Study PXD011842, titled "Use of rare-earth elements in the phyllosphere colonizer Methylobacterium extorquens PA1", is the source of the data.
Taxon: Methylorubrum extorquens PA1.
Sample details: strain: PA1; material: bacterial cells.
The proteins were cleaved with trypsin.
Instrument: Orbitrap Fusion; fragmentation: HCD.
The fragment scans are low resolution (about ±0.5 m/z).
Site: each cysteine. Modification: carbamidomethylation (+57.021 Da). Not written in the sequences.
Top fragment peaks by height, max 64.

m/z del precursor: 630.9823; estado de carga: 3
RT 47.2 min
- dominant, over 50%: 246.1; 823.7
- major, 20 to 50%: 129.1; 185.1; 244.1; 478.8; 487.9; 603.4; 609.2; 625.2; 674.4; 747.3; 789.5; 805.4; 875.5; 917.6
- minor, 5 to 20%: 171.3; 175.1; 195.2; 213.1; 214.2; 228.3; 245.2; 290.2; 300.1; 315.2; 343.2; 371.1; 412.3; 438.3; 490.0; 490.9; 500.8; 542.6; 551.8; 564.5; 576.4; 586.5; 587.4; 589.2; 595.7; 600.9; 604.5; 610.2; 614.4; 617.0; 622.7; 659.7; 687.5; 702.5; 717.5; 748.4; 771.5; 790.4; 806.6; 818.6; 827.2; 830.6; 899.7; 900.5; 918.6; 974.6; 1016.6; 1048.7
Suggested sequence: VRDGGFDKVQDAIEDAR
Reliability: 99%
Not ruled out: n/a
Mods: none; Calculated monoisotopic mass: 1889.9232 Da; Precursor neutral mass: 1889.925 Da; Stretches of unproven order: V1-R2, D3-D7, I13-D15
Peak labels: 129.1 is b2++ | 175.1 is y1 | 228.3 is a2 or y2-H2O | 246.1 is y2 | 343.2 is y3-H2O or a3 | 438.3 is b8++ | 478.8 is b9-H2O++ | 487.9 is b9++ | 551.8 is b10++ | 586.5 is y5-NH3 | 603.4 is y5 | 604.5 is y5 iso1 | 614.4 is b6-H2O | 625.2 is precursor-H2O+++ | 674.4 is y6 | 747.3 is b7 | 748.4 is b7 iso1 | 771.5 is y7-H2O | 789.5 is y7 | 790.4 is y7 iso1 | 818.6 is y15++ | 823.7 is b15++ | 875.5 is b8 | 917.6 is y8 | 918.6 is y8 iso1 | 974.6 is b9 | 1016.6 is y9